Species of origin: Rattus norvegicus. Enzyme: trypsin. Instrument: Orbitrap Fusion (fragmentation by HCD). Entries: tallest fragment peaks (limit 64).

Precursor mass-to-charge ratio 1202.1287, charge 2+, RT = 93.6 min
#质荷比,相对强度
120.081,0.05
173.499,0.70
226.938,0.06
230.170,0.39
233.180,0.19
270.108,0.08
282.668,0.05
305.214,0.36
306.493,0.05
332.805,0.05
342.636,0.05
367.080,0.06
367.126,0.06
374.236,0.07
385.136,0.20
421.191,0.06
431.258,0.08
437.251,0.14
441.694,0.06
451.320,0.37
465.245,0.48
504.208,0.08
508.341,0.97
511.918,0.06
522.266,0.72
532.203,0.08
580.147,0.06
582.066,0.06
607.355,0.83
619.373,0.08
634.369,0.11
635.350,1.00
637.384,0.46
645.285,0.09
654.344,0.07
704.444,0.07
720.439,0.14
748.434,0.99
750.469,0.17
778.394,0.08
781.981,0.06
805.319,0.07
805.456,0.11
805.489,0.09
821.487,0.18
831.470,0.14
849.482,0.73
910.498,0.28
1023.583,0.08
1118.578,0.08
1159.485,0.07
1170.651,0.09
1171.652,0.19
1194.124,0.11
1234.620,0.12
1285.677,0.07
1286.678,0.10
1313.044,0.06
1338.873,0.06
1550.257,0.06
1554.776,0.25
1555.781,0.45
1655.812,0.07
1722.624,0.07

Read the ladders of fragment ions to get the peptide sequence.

For precursor m/z 1202.1287 and charge 2+: neutral mass 2402.243 Da.

y ions, from the C-terminus, starting at water plus a proton (19.018):
y1 451.320: +432.302 = K(+304.21)
y2 508.341: +57.021 = G
y3 637.384: +129.043 = E
y4 750.469: +113.085 = L/I
y5 910.498: +160.029 = C(+57.02)
y6 1023.583: +113.085 = L/I
y7 1170.651: +147.068 = F
y8 1285.677: +115.026 = D
y 1554.776: +269.099 = a gap, left open
y 1655.812: +101.036 = T
From the final y ion to the whole peptide (MH+): 747.44 = a gap, left open

With a proton (1.007) as the starting point, the b ladder from the N-terminus reads:
b1 465.245: +464.238 = C(+57.02) with the terminal +304.21
b2 522.266: +57.021 = G
b3 635.350: +113.084 = L/I
b4 748.434: +113.084 = L/I
b5 849.482: +101.048 = T
b 1118.578: +269.096 = a gap, left open

Result: [TMTpro]-C[Carbamidomethyl]GLLT<gap 269.096>DFLC[Carbamidomethyl]LEGK[TMTpro], incomplete where a mass is shown. Any L could be I.

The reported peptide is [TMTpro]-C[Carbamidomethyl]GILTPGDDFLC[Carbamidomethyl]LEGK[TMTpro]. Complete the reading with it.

The gap of 269.096 is PGD, calculated 269.101.
Whole peptide: calculated 2402.247 Da, measured 2402.243.

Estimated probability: 99%
Fragment annotation: 120.081 immonium F, 270.108 internal PGD, 305.214 whole tag, 385.136 internal PGDD, 421.191 internal FLC[Carbamidomethyl], 437.251 a1, 451.320 y1, 465.245 b1, 508.341 y2, 522.266 b2, 532.203 internal PGDDF, 607.355 a3, 619.373 y3-H2O, 635.350 b3, 637.384 y3, 645.285 internal PGDDFL, 720.439 a4, 748.434 b4, 750.469 y4, 821.487 a5, 831.470 b5-H2O, 849.482 b5, 910.498 y5, 1023.583 y6, 1118.578 b8, 1170.651 y7, 1285.677 y8, 1286.678 y8 iso1, 1554.776 y11, 1555.781 y11 iso1, 1655.812 y12